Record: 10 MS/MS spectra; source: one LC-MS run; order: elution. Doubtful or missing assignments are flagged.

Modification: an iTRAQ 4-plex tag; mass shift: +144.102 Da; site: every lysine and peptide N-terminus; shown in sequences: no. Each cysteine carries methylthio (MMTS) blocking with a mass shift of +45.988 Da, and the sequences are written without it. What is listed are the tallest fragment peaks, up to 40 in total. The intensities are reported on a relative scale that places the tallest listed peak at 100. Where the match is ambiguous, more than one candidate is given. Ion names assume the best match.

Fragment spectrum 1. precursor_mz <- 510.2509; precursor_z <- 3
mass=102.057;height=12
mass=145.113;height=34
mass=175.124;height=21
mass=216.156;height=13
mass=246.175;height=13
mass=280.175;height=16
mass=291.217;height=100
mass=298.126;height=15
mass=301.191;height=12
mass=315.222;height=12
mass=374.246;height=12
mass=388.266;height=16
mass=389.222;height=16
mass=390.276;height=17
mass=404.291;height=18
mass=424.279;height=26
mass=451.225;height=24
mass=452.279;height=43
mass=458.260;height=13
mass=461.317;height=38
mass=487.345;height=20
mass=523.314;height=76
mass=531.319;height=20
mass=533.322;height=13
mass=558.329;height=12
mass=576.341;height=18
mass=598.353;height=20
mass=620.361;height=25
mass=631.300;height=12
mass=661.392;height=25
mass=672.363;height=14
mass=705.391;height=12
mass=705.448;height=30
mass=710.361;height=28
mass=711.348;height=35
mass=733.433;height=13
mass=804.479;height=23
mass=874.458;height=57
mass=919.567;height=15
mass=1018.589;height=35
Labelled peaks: none made
Best hit: no reliable match

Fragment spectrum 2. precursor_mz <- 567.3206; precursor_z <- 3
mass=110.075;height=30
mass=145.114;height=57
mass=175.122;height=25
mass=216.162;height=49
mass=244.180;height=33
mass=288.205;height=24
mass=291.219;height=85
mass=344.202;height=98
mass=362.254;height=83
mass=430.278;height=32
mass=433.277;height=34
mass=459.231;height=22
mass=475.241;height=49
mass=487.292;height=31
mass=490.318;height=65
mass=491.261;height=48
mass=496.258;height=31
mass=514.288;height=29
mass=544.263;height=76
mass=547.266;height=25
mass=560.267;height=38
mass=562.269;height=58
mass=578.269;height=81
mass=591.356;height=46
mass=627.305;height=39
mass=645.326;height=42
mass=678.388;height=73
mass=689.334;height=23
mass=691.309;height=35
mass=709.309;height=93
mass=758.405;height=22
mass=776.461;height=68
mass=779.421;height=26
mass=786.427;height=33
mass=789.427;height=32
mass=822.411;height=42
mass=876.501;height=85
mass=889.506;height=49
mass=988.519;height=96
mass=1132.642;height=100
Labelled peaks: 175.122 -> y_1
Best hit: TVNMPLVAAQEARR (55%); else AQGPFVDLRAAAIAR (5%)
The evidence is split between these peptides.

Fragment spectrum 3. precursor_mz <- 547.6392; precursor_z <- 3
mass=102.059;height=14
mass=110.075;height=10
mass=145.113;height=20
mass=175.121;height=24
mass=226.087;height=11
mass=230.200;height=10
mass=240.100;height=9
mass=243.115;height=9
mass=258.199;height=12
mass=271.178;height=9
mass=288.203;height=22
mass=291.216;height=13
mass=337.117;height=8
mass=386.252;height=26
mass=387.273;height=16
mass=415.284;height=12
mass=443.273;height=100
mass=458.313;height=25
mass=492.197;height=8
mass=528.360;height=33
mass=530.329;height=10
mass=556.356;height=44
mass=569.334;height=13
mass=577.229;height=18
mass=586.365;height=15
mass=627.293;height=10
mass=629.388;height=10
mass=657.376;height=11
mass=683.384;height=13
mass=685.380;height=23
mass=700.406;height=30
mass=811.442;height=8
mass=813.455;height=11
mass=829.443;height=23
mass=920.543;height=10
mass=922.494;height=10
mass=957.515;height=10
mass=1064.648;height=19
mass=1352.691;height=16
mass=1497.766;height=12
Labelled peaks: 175.121 -> y_1 | 288.203 -> y_2 | 530.329 -> y_4 | 629.388 -> y_5 | 1064.648 -> y_7 | 683.384 -> y_10++ | 271.178 -> y_2-NH3
Best hit: MGEDYKVEIIR (85%)

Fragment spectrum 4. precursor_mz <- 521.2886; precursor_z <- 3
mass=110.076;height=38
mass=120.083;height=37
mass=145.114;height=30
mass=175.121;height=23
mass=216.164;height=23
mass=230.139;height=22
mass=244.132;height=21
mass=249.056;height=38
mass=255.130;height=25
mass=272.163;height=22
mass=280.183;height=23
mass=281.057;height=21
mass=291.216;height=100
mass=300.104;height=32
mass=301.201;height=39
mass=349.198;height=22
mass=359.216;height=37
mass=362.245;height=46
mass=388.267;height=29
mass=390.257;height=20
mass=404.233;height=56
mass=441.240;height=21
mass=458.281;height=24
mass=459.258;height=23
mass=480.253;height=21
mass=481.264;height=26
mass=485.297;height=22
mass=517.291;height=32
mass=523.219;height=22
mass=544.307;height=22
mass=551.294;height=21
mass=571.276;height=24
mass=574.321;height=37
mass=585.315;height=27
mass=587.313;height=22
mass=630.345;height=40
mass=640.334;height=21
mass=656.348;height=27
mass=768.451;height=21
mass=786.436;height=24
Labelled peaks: none made
Best hit: no confident match

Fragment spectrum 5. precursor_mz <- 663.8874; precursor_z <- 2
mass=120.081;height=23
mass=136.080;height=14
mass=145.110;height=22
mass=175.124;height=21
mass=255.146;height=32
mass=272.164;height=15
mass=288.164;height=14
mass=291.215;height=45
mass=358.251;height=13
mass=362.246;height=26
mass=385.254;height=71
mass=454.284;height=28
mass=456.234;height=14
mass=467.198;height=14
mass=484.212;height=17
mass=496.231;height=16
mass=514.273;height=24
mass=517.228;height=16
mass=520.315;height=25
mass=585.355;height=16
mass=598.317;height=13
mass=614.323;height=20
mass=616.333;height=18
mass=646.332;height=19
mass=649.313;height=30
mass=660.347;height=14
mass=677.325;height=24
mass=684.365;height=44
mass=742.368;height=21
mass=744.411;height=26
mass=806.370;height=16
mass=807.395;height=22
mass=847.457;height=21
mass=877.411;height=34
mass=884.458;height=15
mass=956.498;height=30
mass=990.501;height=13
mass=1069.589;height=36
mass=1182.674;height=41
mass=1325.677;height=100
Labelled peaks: none made
Best hit: unknown

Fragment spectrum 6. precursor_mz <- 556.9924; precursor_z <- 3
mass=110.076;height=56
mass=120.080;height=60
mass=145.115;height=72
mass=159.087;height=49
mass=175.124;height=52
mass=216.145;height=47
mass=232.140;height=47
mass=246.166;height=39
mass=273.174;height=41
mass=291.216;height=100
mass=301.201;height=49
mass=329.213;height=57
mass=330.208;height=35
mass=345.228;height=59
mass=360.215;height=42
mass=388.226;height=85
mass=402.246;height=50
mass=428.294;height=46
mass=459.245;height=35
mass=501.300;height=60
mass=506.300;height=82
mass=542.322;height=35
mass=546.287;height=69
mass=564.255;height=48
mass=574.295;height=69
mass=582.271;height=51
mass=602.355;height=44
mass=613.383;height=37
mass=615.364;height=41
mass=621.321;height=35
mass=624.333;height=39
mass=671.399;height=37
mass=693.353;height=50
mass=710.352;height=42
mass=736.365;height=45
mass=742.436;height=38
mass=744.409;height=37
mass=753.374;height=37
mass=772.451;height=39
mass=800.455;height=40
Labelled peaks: none made
Best hit: unidentified

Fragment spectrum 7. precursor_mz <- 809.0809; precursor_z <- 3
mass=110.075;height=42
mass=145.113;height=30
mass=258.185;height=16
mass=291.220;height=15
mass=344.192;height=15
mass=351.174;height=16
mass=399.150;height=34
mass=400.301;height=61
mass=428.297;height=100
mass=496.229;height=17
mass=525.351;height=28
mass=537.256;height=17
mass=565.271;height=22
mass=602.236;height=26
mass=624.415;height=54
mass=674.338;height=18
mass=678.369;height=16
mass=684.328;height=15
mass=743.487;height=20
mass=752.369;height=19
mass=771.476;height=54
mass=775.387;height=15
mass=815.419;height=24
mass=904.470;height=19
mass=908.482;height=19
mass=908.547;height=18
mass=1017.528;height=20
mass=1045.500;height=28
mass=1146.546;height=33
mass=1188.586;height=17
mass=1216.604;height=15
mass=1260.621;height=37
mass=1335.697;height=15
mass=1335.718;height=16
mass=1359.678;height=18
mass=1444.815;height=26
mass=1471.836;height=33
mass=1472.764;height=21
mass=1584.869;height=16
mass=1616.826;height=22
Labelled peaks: 602.236 -> y_6 | 428.297 -> b_3 | 525.351 -> b_4 | 624.415 -> b_5 | 771.476 -> b_6 | 908.547 -> b_7 | 400.301 -> a_3 | 743.487 -> a_6 | 399.150 -> internal PGED
Best hit: LGLPVFHLEQGHLHTPGEDNA (90%)

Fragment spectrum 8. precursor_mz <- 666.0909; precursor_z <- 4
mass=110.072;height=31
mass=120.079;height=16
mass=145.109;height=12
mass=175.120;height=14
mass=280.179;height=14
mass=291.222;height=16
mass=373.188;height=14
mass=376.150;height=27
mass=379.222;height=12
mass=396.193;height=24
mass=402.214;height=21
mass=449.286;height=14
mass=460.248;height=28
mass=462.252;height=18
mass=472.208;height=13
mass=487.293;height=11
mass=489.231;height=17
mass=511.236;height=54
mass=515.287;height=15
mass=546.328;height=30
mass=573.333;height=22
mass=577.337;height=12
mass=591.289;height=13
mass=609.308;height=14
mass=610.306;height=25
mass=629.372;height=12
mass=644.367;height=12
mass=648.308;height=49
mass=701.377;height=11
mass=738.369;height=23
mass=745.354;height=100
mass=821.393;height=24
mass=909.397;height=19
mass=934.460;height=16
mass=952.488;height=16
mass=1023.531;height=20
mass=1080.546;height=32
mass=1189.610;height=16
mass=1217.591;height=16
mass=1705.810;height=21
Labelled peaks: none made
Best hit: unidentified

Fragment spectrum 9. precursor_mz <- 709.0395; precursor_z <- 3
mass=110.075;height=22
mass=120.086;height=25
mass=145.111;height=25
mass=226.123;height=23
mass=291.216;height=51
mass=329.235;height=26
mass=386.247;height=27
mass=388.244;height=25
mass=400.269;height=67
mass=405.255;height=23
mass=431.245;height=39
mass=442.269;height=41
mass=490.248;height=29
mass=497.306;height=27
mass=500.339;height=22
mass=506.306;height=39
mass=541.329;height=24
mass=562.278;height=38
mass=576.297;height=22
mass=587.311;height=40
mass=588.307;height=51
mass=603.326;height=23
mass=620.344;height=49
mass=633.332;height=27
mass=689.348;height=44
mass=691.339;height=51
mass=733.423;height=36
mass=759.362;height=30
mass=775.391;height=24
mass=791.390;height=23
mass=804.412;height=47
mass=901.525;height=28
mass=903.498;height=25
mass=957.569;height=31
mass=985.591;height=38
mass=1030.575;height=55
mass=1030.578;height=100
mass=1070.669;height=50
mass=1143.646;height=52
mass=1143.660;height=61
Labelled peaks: none made
Best hit: unknown

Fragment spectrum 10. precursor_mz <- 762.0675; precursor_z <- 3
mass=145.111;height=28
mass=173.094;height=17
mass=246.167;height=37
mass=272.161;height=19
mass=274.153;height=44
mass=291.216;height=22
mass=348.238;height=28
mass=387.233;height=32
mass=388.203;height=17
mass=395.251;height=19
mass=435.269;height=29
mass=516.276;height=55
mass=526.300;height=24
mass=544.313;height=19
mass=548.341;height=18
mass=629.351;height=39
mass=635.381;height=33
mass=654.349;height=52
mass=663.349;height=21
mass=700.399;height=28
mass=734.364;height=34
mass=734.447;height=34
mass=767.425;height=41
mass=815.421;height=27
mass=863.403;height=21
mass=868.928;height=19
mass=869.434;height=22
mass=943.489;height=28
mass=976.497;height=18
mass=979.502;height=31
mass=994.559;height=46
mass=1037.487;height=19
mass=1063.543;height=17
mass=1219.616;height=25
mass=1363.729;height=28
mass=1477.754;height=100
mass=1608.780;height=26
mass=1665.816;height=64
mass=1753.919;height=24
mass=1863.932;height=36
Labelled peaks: none made
Best hit: no confident match

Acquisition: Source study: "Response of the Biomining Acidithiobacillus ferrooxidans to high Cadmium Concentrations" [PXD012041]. Sample organism: Acidithiobacillus ferrooxidans ATCC 53993. Sample conditions: strain: ATCC 53993; material: cells; itraq mix: control (114), adapted to 100 mM CdSO4 (115), 60 min shock in 75 mM CdSO4 (116). The proteins underwent trypsin digestion. For these measurements the instrument was TripleTOF 5600.